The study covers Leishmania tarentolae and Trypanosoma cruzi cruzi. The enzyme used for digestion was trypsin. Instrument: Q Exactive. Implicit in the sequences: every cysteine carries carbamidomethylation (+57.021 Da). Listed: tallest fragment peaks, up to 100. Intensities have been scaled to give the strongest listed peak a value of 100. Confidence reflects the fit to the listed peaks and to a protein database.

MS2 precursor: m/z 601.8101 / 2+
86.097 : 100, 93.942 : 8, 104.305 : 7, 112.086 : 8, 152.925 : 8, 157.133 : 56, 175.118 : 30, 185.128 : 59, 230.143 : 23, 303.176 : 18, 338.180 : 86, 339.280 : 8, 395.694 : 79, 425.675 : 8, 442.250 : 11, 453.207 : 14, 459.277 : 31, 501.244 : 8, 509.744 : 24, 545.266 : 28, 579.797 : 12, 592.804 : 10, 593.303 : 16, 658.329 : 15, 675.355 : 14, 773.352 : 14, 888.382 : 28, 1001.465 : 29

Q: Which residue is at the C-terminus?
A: Residue: arginine (R).

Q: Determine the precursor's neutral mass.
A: 1201.606 Da, obtained as 2 × (m/z − 1.00728).

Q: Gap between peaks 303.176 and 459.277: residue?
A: The gap amounts to 156.101; the matching residue is arginine (R) at residue mass 156.101.

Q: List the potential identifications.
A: LALDDTDRQR - 99%

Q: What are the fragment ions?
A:
- 175.118: y1
- 303.176: y2
- 459.277: y3
- 675.355: y5
- 338.180: y5^2+
- 395.694: y6^2+
- 453.207: y7^2+
- 509.744: y8^2+
- 545.266: y9^2+
- 185.128: b2
- 442.250: y3-NH3
- 658.329: y5-NH3
- 773.352: y6-NH3
- 888.382: y7-NH3
- 1001.465: y8-NH3
- 157.133: a2
- 592.804: precursor-H2O^2+
- 501.244: TDRQ internal
- 86.097: L/I immonium
- 112.086: R-NH3 immonium